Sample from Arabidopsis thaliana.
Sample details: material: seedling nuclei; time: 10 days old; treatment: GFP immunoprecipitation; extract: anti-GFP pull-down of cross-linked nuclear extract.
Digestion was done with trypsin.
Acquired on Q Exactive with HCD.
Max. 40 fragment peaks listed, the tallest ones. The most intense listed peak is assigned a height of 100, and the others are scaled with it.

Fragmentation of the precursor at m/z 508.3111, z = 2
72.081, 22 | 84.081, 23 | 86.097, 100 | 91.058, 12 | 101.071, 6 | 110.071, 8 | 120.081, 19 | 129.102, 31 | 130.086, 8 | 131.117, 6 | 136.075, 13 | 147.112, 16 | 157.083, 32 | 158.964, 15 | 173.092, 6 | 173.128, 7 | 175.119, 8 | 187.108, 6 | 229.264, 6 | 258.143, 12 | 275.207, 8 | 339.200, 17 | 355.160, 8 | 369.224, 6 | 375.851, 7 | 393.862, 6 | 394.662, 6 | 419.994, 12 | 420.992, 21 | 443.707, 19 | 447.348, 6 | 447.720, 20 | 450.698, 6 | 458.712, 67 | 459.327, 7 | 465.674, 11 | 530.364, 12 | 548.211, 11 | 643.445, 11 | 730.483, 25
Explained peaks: 147.11 y1 +K; 275.21 y2 +K; 459.33 y4 +IA; 530.36 y5 +A; 643.45 y6 +L; 730.48 y7 +S; 129.10 y1-H2O; 130.09 y1-NH3; 355.16 b4-H2O; 258.14 a3; 84.08 imm(K-NH3); 86.10 imm(L/I)
Top hit: TSPSLAIAKK
Chance of being right: 99%
Molecular formula: C45H82N12O14; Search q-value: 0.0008; Observed mass: 1014.608 Da